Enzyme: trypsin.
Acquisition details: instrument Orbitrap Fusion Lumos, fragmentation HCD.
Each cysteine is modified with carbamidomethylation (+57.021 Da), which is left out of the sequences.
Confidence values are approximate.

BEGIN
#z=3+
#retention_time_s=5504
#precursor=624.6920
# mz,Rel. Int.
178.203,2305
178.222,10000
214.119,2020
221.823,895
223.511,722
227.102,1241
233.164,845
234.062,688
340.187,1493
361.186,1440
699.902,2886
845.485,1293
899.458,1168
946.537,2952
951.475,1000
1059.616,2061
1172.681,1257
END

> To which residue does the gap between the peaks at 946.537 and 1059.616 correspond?
The gap equals 113.079 and corresponds to leucine or isoleucine (L/I), which has a residue mass of 113.084.

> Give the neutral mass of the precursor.
The expression (m/z − 1.00728) × 3 evaluates to 1871.054 Da.

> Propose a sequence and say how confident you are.
VNFLPEIITLSK(+114.04)EVR - 0.99

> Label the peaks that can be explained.
946.537	y7+
699.902	y11++
1059.616	y8+
214.119	b2+
340.187	int LPE
361.186	b3+
845.485	y6+
227.102	int PE

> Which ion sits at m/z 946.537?
m/z 946.537 represents y7+, namely the last 7 residues (TLSKEVR), charge 1+.